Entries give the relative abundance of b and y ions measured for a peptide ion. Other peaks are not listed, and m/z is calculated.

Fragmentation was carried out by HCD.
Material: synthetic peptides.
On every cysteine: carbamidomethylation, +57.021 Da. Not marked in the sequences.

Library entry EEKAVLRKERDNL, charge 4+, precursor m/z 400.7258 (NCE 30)
132.102 42 y1
405.239 8 y10^3+
413.910 8 b10^3+
447.937 8 y11^3+
452.253 33 b11^3+
465.759 33 y7^2+
490.267 100 b12^3+
522.301 83 y8^2+
542.311 83 b9^2+
571.836 25 y9^2+
607.354 33 y10^2+

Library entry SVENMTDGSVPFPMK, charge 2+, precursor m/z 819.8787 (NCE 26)
147.113 10 y1
187.108 26 b2
278.153 3 y2
316.150 14 b3
375.206 62 y3
430.193 13 b4
522.274 6 y4
561.234 19 b5
619.327 100 y5
662.281 7 b6
718.396 9 y6
726.828 3 y13^2+
805.428 7 y7
862.449 25 y8
977.476 39 y9
1020.430 6 b10
1078.524 68 y10
1209.564 20 y11
1264.551 2 b12
1323.607 18 y12
1452.650 12 y13

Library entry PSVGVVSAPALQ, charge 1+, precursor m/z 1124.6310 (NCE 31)
147.076 5 y1
185.092 7 b2
260.160 20 y2
284.160 17 b3
341.182 35 b4
428.250 100 y4
440.250 73 b5
499.287 20 y5
539.319 47 b6
626.351 15 b7
685.388 3 y7
697.388 25 b8
794.441 3 b9
865.478 10 b10
978.562 8 b11